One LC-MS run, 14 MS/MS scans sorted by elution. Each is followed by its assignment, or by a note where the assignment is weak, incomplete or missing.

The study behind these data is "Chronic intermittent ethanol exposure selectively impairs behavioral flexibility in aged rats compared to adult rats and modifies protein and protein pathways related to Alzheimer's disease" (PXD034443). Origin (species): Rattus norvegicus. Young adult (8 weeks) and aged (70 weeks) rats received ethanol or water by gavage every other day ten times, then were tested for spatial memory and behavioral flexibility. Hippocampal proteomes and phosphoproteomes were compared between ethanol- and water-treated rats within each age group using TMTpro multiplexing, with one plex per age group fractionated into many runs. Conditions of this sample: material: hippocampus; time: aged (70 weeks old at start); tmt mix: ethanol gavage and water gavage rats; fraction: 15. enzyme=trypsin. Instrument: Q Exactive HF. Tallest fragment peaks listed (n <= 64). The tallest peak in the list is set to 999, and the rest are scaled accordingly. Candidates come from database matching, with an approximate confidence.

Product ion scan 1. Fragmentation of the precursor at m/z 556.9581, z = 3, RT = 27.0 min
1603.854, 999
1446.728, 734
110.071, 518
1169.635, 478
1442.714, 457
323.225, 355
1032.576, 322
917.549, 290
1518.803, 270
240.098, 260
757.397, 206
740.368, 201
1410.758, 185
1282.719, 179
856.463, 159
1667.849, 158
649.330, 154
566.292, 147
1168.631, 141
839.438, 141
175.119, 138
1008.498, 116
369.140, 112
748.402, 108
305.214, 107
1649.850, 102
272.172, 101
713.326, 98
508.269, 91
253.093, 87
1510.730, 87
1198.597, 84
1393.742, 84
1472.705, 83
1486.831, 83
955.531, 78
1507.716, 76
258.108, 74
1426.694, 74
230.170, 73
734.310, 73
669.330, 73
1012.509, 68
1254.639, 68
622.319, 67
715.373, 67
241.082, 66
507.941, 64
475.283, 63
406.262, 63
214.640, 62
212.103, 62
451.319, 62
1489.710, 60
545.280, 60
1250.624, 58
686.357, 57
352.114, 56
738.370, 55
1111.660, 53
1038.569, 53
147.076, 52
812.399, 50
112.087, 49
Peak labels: y1 +R 175.119 | y2 +P 272.172 | y3(2+) +R 214.640 | y5 +EE 686.357 | y6 +A 757.397 | y7 +V 856.463 | y8 +V 955.531 | b1 +[+304.2071]-T 406.262 | b2 +C[+57.0215] 566.292 | b3 +M[+15.9949] 713.326 | b4 +V 812.399 | y5-17 669.330 | y6-17 740.368 | y7-17 839.438 | y9-64 1038.569 | y10-64 1198.597 | b3-64 649.330 | b4-64 748.402 | b10-18(2+) 738.370 | precursor 1667.849 | R-17 immonium 112.087 | tag ion 305.214
Shortlist: {"[+304.2071]-TC[+57.0215]M[+15.9949]VVAEERPR picked at isotope +1": 0.99}
PTMs: a TMTpro tag on the N-terminus, carbamidomethylation on C2 and oxidation on M3

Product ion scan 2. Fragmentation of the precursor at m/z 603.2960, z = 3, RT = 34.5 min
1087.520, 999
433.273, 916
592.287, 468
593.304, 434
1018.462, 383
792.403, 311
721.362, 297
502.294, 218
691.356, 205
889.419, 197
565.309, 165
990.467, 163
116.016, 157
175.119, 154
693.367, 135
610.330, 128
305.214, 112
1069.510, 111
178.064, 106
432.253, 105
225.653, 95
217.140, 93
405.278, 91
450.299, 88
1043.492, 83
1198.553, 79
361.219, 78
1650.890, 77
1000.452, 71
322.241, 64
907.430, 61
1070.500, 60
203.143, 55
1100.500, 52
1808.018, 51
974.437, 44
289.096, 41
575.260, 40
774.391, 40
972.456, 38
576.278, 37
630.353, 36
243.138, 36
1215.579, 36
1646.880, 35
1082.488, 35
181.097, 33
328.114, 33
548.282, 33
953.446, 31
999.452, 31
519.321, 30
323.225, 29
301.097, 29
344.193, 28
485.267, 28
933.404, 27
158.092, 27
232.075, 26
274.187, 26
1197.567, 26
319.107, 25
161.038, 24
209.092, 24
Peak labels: y1 +R 175.119 | y2 +V 274.187 | y3 +S 361.219 | y4 +A 432.253 | y5 +C[+57.0215] 592.287 | y6 +V 691.356 | y7 +T 792.403 | y8 +D 907.430 | y9 +T[-18.0106] 990.467 | y10 +P 1087.520 | y11 +Q 1215.579 | b1 +[+304.2071]-Q 433.273 | b2 +C[+57.0215] 593.304 | b3 +Q 721.362 | y1-17 158.092 | y3-17 344.193 | y5-17 575.260 | y7-18 774.391 | y8-18 889.419 | y9-18 972.456 | y10-18 1069.510 | y10-17 1070.500 | y11-18 1197.567 | y11-17 1198.553 | b2-17 576.278 | b6-17 999.452 | b7-17 1100.500 | a1 405.278 | a2 565.309 | a3 693.367 | PT[-18.0106] internal 181.097 | C[+57.0215]A internal 232.075 | C[+57.0215]Q internal 289.096 | C[+57.0215]AS-18 internal 301.097 | C[+57.0215]AS internal 319.107 | tag ion 305.214
Shortlist: {"[+304.2071]-QC[+57.0215]QPT[-18.0106]DTVC[+57.0215]ASVR": 0.85, "[+304.2071]-QC[+57.0215]QPTD[-18.0106]TVC[+57.0215]ASVR": 0.05}
Localization is not certain.
PTMs: a TMTpro tag on the N-terminus, carbamidomethylation on C2, dehydration on T5 and carbamidomethylation on C9

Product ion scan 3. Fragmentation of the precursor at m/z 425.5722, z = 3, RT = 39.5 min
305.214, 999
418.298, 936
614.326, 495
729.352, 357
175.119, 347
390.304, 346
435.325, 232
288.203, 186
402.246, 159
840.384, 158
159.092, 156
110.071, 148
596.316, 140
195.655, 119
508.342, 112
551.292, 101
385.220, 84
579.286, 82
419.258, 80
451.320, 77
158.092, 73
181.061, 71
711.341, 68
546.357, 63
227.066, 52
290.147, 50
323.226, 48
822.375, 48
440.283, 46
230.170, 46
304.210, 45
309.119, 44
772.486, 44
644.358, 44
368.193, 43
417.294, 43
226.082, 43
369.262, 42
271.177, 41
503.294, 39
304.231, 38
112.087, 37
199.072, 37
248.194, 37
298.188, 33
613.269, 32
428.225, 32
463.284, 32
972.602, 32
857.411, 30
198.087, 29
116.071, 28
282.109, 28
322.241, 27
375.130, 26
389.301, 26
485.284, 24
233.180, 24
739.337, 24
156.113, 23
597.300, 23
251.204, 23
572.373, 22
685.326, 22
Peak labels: y1 +R 175.119 | y2 +L 288.203 | y3 +N 402.246 | y4 +T 503.294 | y5 +E[-18.0106] 614.326 | y6 +D 729.352 | y7 +Q 857.411 | b1 +[+304.2071]-L 418.298 | b2 +Q 546.357 | y1-17 158.092 | y2-17 271.177 | y3-17 385.220 | y4-18 485.284 | y5-18 596.316 | y5-17 597.300 | y6-18 711.341 | y7-17 840.384 | b3-17 644.358 | a1 390.304 | DE[-18.0106]-28 internal 199.072 | DE[-18.0106] internal 227.066 | R-17 immonium 112.087 | tag ion 305.214
Shortlist: {"[+304.2071]-LQDE[-18.0106]TNLR": 0.65, "[+304.2071]-LQDET[-18.0106]NLR": 0.25}
Localization is not certain.

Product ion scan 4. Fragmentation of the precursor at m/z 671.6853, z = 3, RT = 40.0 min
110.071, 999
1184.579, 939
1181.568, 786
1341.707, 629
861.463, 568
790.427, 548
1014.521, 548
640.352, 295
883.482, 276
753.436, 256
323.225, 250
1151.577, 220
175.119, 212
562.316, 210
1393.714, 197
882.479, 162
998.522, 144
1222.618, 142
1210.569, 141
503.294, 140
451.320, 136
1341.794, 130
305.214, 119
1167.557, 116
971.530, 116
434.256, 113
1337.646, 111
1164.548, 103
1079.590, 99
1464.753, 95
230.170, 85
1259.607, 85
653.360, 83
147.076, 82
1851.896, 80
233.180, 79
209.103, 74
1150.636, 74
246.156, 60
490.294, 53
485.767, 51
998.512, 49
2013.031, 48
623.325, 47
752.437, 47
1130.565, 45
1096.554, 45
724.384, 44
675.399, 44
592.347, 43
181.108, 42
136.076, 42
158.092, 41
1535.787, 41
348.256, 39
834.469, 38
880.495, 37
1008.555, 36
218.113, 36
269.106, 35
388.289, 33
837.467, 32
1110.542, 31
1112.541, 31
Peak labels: y1 +R 175.119 | y4 +SQL 503.294 | y5 +H 640.352 | y6 +L 753.436 | y7 +E 882.479 | b1 +[+304.2071]-E 434.256 | b2 +Q 562.316 | b3 +L 675.399 | b4 +D 790.427 | b5 +A 861.463 | b6 +H 998.522 | y1-17 158.092 | y5-17 623.325 | b7-17 1112.541 | H immonium 110.071 | tag ion 305.214 | y7 isotope 883.482
Shortlist: {"[+304.2071]-EQLDAHMELHSQLR picked at isotope +2": 0.99}
PTMs: a TMTpro tag on the N-terminus

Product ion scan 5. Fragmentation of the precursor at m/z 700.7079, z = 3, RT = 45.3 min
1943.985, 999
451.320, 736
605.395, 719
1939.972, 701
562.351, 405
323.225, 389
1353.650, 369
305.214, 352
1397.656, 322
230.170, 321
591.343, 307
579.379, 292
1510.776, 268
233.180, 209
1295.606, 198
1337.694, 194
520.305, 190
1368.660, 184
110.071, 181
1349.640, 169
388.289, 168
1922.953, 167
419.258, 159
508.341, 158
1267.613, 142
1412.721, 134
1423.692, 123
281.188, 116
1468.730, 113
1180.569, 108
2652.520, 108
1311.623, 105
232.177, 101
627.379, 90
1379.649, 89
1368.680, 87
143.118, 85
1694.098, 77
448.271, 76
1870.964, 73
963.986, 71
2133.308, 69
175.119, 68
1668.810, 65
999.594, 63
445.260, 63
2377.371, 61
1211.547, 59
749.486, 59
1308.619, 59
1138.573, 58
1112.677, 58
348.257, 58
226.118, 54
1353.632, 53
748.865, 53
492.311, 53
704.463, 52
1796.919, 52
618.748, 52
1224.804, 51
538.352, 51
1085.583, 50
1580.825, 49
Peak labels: y1 +K[+304.2071] 451.320 | y2 +G 508.341 | y3 +P 605.395 | y4 +V 704.463 | y7 +EE[+21.9819]T 1085.583 | y10 +PTE 1412.721 | y12 +AP 1580.825 | b1 +[+304.2071]-N 419.258 | b2 +T 520.305 | b3 +A 591.343 | b9 1295.606 | a2 492.311 | a9 1267.613 | tag ion 305.214
Shortlist: {"[+304.2071]-NTAPPTEEETVPGK[+304.2071], carrying a sodium ion in place of a proton (+21.982 Da) at an undetermined site": 0.90}

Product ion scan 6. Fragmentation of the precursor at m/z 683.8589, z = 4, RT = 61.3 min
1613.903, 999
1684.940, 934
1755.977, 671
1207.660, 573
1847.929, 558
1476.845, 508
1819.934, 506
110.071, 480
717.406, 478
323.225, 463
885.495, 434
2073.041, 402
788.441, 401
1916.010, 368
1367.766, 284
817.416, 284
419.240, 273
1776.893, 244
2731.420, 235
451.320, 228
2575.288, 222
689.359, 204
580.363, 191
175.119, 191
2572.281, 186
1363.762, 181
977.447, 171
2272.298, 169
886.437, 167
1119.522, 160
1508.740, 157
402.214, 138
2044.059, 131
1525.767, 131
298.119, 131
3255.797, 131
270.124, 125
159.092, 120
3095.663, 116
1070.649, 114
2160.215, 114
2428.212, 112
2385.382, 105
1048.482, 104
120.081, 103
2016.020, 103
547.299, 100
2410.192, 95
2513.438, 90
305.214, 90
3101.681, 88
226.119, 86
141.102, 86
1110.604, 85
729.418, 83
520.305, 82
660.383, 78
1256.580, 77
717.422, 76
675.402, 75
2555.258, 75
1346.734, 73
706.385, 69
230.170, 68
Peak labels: y1 +R 175.119 | y3 +PF 419.240 | y4 +Q 547.299 | y5 +L 660.383 | y6 +G 717.406 | y7 +A 788.441 | y8 +P 885.495 | y11 +PGA 1110.604 | y12 +P 1207.660 | y13 +R 1363.762 | y14 +L 1476.845 | y15 +H 1613.903 | y16 +A 1684.940 | y17 +A 1755.977 | y18 +C[+57.0215] 1916.010 | b3 +[+304.2071]-QWS 706.385 | b4 +Q[-17.0265] 817.416 | b5 +C[+57.0215] 977.447 | b6 +A 1048.482 | b7 +A 1119.522 | b8 +H 1256.580 | b10 +LR 1525.767 | b13 +PPG 1776.893 | b14 +A 1847.929 | b16 +PA 2016.020 | b17 +G 2073.041 | y3-17 402.214 | y13-17 1346.734 | b3-17 689.359 | b10-17 1508.740 | a14 1819.934 | QP internal 226.119 | H immonium 110.071 | F immonium 120.081 | W immonium 159.092 | tag ion 305.214
Shortlist: {"[+304.2071]-QWSQ[-17.0265]C[+57.0215]AAHLRPPGAPAGLQPFR": 0.60, "[+304.2071]-Q[-17.0265]WSQC[+57.0215]AAHLRPPGAPAGLQPFR": 0.10}
Localization is not certain.

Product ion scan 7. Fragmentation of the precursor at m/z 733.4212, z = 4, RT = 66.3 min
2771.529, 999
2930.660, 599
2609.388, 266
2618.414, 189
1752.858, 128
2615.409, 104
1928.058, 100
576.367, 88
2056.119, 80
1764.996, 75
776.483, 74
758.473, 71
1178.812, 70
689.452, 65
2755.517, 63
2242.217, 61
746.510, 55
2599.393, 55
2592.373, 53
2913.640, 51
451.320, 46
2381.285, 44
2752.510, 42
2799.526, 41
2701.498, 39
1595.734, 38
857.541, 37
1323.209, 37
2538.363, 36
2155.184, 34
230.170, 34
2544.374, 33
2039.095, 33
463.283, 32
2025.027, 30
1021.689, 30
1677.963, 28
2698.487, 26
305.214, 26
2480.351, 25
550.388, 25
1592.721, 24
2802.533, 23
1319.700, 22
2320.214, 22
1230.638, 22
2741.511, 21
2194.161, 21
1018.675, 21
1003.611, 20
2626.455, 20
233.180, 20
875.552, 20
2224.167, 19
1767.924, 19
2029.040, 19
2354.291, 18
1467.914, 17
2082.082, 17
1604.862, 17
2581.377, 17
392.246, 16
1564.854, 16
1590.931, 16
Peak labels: y1 +K[+304.2071] 451.320 | y2 +V 550.388 | y4 +PV 746.510 | y5 +K[+304.2071] 1178.812 | y9 1590.931 | y10 +S 1677.963 | y11 +S 1764.996 | y12 +Y 1928.058 | y13 +Q 2056.119 | y14 +V 2155.184 | y15 +S 2242.217 | b1 +[+304.2071]-S 392.246 | b2 +A 463.283 | b3 +L 576.367 | b4 +L 689.452 | b5 +S 776.483 | b6 +V 875.552 | b7 +Q 1003.611 | b14 1752.858 | b17 +K[+304.2071]PV 2381.285 | b18 +V 2480.351 | y13-17 2039.095 | b5-18 758.473 | b6-18 857.541 | precursor 2930.660 | tag ion 305.214
Shortlist: {"[+304.2071]-SALLSVQYSSTSSDK[+304.2071]PVVK[+304.2071] plus a sodium ion in place of a proton (+21.982 Da), site not determined": 0.90}

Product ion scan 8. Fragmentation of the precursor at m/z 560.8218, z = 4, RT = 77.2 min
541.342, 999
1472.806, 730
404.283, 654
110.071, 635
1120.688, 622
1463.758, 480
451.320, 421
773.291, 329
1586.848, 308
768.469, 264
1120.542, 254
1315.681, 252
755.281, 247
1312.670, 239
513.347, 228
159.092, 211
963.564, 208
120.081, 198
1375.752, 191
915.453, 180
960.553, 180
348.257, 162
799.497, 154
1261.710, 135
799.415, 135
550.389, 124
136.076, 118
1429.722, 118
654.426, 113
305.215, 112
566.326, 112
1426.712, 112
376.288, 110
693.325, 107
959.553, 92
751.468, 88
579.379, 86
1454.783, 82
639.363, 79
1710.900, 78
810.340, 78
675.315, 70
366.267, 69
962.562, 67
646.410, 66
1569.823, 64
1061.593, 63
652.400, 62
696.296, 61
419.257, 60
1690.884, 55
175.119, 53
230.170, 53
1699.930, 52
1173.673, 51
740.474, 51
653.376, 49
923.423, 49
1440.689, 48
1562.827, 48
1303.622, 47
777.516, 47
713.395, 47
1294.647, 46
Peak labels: y1 +K[+304.2071] 451.320 | y2 +V 550.389 | y4 +VQ 777.516 | y6 +FD[+21.9819] 1061.593 | y8 +SL 1261.710 | y9 +N 1375.752 | y10 +P 1472.806 | y11 +N 1586.848 | y12 +I 1699.930 | b1 +[+304.2071]-V 404.283 | b2 +H 541.342 | b3 +I 654.426 | b4 +N 768.469 | b10 1463.758 | b11 +V 1562.827 | b12 +Q 1690.884 | y10-18 1454.783 | y11-17 1569.823 | a1 376.288 | a2 513.347 | a4 740.474 | PNSLFD[+21.9819] internal 696.296 | H immonium 110.071 | F immonium 120.081 | tag ion 305.215
Shortlist: {"[+304.2071]-VHINPNSLFDVQVK[+304.2071] with a sodium ion in place of a proton (+21.982 Da) (unlocalised)": 0.90}

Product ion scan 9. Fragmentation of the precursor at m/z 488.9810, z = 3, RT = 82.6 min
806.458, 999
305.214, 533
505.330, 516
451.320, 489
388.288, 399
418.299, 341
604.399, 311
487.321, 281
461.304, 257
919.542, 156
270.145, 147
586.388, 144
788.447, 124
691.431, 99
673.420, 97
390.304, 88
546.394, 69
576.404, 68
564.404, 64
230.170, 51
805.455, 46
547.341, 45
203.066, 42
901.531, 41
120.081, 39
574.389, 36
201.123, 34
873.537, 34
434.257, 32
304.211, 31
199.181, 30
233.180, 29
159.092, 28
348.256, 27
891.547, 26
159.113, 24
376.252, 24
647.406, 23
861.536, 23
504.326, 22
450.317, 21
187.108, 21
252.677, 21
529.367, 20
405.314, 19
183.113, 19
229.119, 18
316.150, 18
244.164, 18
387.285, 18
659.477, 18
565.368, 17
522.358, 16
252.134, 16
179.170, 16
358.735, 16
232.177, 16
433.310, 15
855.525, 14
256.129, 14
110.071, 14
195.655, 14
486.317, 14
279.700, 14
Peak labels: none
Shortlist: unassigned

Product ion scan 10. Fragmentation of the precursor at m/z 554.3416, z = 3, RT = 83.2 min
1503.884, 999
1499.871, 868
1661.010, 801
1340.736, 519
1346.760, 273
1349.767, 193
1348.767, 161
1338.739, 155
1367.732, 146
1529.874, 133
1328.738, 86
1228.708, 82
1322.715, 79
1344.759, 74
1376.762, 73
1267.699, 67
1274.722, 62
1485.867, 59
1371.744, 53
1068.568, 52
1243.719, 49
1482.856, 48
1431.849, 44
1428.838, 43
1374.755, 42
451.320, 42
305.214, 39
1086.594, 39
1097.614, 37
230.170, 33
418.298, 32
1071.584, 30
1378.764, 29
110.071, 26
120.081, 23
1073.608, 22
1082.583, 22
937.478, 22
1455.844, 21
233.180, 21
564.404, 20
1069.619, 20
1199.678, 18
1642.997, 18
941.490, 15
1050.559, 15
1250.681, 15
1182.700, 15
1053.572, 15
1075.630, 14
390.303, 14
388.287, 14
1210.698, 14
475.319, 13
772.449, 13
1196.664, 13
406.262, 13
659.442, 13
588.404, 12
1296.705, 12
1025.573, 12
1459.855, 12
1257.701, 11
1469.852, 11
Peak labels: y1 +K[+304.2071] 451.320 | y2 +L 564.404 | y4 +GE[+21.9819] 772.449 | y7 +STL 1073.608 | y9 +GL 1243.719 | b1 +[+304.2071]-L 418.298 | b2 +G 475.319 | b3 +L 588.404 | b8 1097.614 | b9 +L 1210.698 | a1 390.303 | a8 1069.619 | a9 1182.700 | precursor 1661.010 | tag ion 305.214
Shortlist: {"[+304.2071]-LGLSTLGELK[+304.2071], carrying a sodium ion in place of a proton (+21.982 Da) at an undetermined site": 0.40}

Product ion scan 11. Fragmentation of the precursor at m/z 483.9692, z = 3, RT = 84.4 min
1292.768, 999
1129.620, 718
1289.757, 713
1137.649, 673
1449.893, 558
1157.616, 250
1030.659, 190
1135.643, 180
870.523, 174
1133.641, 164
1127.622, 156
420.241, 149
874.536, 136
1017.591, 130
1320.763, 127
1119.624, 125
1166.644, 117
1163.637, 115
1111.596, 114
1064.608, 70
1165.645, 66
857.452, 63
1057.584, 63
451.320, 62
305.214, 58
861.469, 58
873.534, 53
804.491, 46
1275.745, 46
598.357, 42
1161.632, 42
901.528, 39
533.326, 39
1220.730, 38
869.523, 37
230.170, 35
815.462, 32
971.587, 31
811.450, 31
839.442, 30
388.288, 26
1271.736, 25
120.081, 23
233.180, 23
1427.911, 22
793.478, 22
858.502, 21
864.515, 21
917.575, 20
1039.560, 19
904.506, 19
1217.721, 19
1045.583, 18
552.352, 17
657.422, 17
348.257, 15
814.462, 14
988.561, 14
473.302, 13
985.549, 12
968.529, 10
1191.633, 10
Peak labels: none
Shortlist: no peptide assigned

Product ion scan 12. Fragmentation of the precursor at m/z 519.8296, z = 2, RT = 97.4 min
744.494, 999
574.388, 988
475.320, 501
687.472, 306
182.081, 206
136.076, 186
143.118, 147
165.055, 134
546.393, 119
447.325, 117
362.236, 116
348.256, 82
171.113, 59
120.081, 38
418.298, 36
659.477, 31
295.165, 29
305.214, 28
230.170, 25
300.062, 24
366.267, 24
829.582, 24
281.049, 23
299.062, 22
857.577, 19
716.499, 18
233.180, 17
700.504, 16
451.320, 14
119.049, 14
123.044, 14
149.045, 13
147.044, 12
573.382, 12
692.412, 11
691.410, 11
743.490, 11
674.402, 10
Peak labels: y1 +Y 182.081 | y2 +I 295.165 | b1 +[+304.2071]-G 362.236 | b2 +L 475.320 | b3 +V 574.388 | b4 +L 687.472 | b5 +G 744.494 | b6 +I 857.577 | a2 447.325 | a3 546.393 | a4 659.477 | a5 716.499 | a6 829.582 | LG-28 internal 143.118 | LG internal 171.113 | Y immonium 136.076 | tag ion 305.214
Shortlist: {"[+304.2071]-GLVLGIY": 0.99}
PTMs: a TMTpro tag on the N-terminus

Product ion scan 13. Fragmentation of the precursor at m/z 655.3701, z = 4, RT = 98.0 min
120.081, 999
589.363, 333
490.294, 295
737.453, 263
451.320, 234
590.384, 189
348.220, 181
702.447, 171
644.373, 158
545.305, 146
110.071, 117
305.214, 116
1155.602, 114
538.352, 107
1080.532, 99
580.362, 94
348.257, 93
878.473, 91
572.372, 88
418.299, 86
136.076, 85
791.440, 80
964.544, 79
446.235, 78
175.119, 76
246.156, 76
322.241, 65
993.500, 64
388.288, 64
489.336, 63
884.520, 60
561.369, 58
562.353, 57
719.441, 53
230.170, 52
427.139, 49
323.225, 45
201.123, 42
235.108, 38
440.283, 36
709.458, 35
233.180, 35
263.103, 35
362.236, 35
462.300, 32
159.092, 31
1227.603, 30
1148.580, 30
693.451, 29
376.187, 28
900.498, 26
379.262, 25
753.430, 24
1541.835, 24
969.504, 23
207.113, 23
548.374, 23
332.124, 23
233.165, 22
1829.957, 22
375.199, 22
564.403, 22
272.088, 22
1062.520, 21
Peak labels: y1 +K[+304.2071] 451.320 | y2 +E 580.362 | y3 +L 693.451 | y10 1541.835 | b1 +[+304.2071]-G 362.236 | b2 +Q 490.294 | b3 +V 589.363 | b4 +L 702.447 | b6 +FD 964.544 | y2-18 562.353 | a2 462.300 | a3 561.369 | FD-28 internal 235.108 | FD internal 263.103 | LFD internal 376.187 | C[+57.0215]EH internal 427.139 | H immonium 110.071 | F immonium 120.081 | tag ion 305.214
Shortlist: {"[+304.2071]-GQVLFDLVC[+57.0215]EHLN[-17.0265]LLEK[+304.2071]": 0.65}

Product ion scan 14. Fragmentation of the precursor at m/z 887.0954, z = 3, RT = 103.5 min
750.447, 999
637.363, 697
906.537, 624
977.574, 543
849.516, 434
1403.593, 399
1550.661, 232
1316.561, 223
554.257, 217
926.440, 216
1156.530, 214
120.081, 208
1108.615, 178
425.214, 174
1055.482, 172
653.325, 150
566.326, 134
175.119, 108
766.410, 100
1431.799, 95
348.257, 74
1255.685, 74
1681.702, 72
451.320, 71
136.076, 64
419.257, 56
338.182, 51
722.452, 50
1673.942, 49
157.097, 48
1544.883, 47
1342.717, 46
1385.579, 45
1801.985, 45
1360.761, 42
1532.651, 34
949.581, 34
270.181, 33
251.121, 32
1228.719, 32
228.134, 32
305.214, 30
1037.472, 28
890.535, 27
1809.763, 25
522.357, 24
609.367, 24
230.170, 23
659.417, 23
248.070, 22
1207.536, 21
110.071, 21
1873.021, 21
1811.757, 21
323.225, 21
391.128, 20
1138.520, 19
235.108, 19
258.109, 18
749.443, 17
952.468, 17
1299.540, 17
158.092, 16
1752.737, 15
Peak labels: y1 +R 175.119 | y2 +Y 338.182 | y3 +S 425.214 | y4 +E 554.257 | y5 +V 653.325 | y6 +L 766.410 | y7 +C[+57.0215] 926.440 | y8 +E 1055.482 | y9 +T 1156.530 | y10 +C[+57.0215] 1316.561 | y11 +S 1403.593 | y12 +F 1550.661 | y13 +M 1681.702 | y14 +A 1752.737 | y15 +G 1809.763 | b1 +[+304.2071]-N 419.257 | b2 +F 566.326 | b3 +A 637.363 | b4 +I 750.447 | b5 +V 849.516 | b6 +G 906.537 | b7 +A 977.574 | b8 +M 1108.615 | b9 +F 1255.685 | b10 +S 1342.717 | y1-17 158.092 | y8-18 1037.472 | y9-18 1138.520 | y10-17 1299.540 | y11-18 1385.579 | y12-18 1532.651 | a3 609.367 | a4 722.452 | a7 949.581 | VG internal 157.097 | VGA internal 228.134 | FS internal 235.108 | SC[+57.0215] internal 248.070 | IVG internal 270.181 | C[+57.0215]TE internal 391.128 | F immonium 120.081 | Y immonium 136.076 | tag ion 305.214
Shortlist: {"[+304.2071]-NFAIVGAMFSC[+57.0215]TEC[+57.0215]LVESYR picked at isotope +1": 0.99}
PTMs: a TMTpro tag on the N-terminus, carbamidomethylation on C11 and carbamidomethylation on C14